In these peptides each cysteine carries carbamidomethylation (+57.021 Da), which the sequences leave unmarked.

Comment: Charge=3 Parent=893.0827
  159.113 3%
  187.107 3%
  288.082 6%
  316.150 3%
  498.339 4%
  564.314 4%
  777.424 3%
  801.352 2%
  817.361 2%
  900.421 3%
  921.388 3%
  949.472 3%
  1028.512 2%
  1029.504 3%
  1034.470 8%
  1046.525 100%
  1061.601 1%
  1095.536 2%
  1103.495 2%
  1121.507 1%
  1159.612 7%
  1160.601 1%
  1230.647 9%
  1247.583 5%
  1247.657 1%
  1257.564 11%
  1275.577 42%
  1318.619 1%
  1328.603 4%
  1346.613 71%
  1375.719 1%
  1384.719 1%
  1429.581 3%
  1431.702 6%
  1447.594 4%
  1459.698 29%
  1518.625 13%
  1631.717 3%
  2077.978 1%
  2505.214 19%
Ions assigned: no ion series assigned
Peptide matches: no peptide assigned
Neutral mass: 2676.226 Da

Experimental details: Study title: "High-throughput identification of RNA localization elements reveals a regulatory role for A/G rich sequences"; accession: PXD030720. The sample was obtained from Mus musculus. Conditions of this sample: material: RNA pull-down eluate from differentiated neuronal cell lysate; extract: desthiobiotinylated RNA affinity purification. Protease used: trypsin. The mass spectrometer was Q Exactive HF. Processing: isotope clusters collapsed and converted to charge 1; other peaks left as measured.